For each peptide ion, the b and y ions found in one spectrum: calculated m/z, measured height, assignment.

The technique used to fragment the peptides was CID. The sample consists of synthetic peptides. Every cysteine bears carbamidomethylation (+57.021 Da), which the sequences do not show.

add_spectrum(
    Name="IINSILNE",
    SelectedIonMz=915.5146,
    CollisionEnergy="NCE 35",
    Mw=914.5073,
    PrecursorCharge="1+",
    data=[(341.218, 100, "b(3)"), (375.187, 50, "y(3)"), (428.250, 380, "b(4)"), (488.271, 60, "y(4)"), (541.334, 999, "b(5)"), (575.304, 100, "y(5)"), (654.419, 919, "b(6)"), (689.346, 250, "y(6)"), (768.461, 739, "b(7)"), (802.430, 20, "y(7)")]
)

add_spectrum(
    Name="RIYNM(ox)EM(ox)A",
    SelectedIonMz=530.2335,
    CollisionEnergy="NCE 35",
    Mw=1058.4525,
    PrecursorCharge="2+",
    data=[(237.090, 60, "y(2)"), (270.192, 40, "b(2)"), (347.671, 20, "b(5)^2"), (366.133, 30, "y(3)"), (412.192, 50, "b(6)^2"), (433.256, 120, "b(3)"), (485.710, 999, "b(7)^2"), (513.168, 150, "y(4)"), (547.299, 60, "b(4)"), (627.211, 90, "y(5)"), (694.334, 70, "b(5)"), (790.275, 30, "y(6)"), (823.377, 120, "b(6)")]
)

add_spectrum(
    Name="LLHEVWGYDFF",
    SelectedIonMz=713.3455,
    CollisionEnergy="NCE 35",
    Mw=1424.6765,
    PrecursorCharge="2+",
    data=[(313.155, 150, "y(2)"), (364.234, 20, "b(3)"), (428.182, 80, "y(3)"), (493.277, 40, "b(4)"), (499.758, 30, "b(8)^2"), (557.272, 250, "b(9)^2"), (591.245, 50, "y(4)"), (592.345, 310, "b(5)"), (600.261, 50, "y(9)^2"), (630.806, 999, "b(10)^2"), (648.266, 220, "y(5)"), (656.803, 60, "y(10)^2"), (778.425, 360, "b(6)"), (834.346, 300, "y(6)"), (835.446, 200, "b(7)"), (933.414, 20, "y(7)"), (998.509, 559, "b(8)"), (1062.457, 20, "y(8)"), (1113.536, 509, "b(9)"), (1199.516, 10, "y(9)"), (1260.605, 180, "b(10)")]
)